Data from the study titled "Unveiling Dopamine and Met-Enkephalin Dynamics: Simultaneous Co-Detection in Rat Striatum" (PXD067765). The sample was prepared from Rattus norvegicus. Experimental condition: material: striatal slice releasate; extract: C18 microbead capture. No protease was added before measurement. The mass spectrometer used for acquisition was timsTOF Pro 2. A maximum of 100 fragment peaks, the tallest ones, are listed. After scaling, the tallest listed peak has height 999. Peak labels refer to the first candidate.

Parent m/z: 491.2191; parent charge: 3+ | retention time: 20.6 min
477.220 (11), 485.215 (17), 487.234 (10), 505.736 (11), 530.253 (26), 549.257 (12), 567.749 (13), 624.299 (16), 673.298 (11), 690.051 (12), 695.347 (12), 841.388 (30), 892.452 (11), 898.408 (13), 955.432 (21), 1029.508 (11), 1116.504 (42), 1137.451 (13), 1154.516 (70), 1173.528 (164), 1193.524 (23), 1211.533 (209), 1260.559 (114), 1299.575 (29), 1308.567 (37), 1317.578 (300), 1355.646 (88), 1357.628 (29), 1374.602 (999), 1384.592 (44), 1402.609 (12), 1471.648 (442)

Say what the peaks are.
1374.602: y15, 1471.648: precursor, 1317.578: y14, 1173.528: y12, 1260.559: y13, 1116.504: y11, 841.388: y7-NH3, 1299.575: y14-H2O, 530.253: y10++, 955.432: y9-NH3, 485.215: precursor-H2O+++, 567.749: b14++, 898.408: y8-NH3, 695.347: y6

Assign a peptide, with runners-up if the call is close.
{"PGGSGGSGGYGGRSRY": "99%"}